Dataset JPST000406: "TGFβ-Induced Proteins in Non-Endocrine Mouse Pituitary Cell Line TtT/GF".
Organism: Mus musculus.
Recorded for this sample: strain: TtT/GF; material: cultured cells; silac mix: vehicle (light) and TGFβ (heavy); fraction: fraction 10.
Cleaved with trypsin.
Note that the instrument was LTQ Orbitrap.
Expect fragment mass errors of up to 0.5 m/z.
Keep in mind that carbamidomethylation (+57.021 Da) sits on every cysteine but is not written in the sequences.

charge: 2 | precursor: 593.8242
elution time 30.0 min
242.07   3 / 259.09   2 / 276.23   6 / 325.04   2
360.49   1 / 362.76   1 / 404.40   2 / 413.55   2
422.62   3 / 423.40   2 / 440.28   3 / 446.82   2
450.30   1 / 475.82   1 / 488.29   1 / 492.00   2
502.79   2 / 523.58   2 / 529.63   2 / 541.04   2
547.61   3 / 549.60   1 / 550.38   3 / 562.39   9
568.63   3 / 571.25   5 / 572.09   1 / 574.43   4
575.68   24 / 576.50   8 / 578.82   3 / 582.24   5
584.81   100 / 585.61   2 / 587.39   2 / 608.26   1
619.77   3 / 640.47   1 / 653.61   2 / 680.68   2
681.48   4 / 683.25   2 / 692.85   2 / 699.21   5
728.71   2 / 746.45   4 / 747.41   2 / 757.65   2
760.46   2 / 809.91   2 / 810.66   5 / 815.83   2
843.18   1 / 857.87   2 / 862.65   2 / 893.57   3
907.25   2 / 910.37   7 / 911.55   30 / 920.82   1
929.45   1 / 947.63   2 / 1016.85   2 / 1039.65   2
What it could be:
#1 FQTEIQTVSK(+6.02) (99%)
PTMs: a heavy SILAC label on K10 | Elemental formula: C46[13C]6H85N13O18 | Precursor mass error: +0.1 ppm
Fragment matches:
242.07   3 ? / 259.09   2 b(2)-NH3 / 276.23   6 b(2) / 325.04   2 ?
360.49   1 ? / 362.76   1 ? / 404.40   2 ? / 413.55   2 ?
422.62   3 ? / 423.40   2 ? / 440.28   3 y(4) / 446.82   2 ?
450.30   1 ? / 475.82   1 ? / 488.29   1 ? / 492.00   2 ?
502.79   2 ? / 523.58   2 ? / 529.63   2 ? / 541.04   2 ?
547.61   3 ? / 549.60   1 ? / 550.38   3 y(5)-H2O / 562.39   9 ?
568.63   3 ? / 571.25   5 ? / 572.09   1 ? / 574.43   4 ?
575.68   24 ? / 576.50   8 ? / 578.82   3 ? / 582.24   5 ?
584.81   100 p-H2O++ / 585.61   2 ? / 587.39   2 ? / 608.26   1 ?
619.77   3 ? / 640.47   1 ? / 653.61   2 ? / 680.68   2 ?
681.48   4 y(6) / 683.25   2 ? / 692.85   2 ? / 699.21   5 ?
728.71   2 ? / 746.45   4 ? / 747.41   2 ? / 757.65   2 ?
760.46   2 ? / 809.91   2 ? / 810.66   5 y(7) / 815.83   2 ?
843.18   1 ? / 857.87   2 ? / 862.65   2 ? / 893.57   3 y(8)-H2O
907.25   2 ? / 910.37   7 ? / 911.55   30 y(8) / 920.82   1 ?
929.45   1 ? / 947.63   2 b(8) / 1016.85   2 ? / 1039.65   2 y(9)